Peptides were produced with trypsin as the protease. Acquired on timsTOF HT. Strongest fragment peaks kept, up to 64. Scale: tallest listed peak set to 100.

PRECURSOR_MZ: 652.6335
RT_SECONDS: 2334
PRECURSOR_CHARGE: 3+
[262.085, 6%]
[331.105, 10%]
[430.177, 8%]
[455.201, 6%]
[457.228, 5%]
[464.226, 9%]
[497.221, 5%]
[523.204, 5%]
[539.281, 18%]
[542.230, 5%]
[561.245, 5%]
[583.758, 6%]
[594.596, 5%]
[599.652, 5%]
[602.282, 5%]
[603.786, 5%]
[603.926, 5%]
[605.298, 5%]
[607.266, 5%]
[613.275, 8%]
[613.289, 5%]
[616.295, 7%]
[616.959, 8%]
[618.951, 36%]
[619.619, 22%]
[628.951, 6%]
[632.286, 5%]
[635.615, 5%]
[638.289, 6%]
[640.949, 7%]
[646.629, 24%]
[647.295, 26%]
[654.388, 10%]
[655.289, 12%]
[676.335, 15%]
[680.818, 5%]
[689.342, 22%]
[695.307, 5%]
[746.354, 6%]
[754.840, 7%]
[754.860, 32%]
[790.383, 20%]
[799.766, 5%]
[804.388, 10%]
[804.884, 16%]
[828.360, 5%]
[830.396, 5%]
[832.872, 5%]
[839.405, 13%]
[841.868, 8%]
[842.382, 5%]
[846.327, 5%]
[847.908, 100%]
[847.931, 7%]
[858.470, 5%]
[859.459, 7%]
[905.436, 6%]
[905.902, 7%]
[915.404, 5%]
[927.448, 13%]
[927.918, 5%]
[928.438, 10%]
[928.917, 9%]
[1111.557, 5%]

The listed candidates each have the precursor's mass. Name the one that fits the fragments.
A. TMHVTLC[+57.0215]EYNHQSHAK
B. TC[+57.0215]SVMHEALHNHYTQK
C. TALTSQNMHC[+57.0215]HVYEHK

Chosen: B (TC[+57.0215]SVMHEALHNHYTQK).

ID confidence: very high
Fragment matches: 539.281 y4, 676.335 y5, 790.383 y6, 927.448 y7, 464.226 y7(2+), 1111.557 y9, 689.342 y11(2+), 754.860 y12(2+), 804.388 y13(2+), 847.908 y14(2+), 927.918 y15(2+), 618.951 y15(3+), 262.085 b2, 583.758 b10(2+), 680.818 y11-NH3(2+), 746.354 y12-NH3(2+), 839.405 y14-NH3(2+), 331.105 b3-H2O, 430.177 b4-H2O, 646.629 p-H2O(3+), 804.884 y13(2+) M+1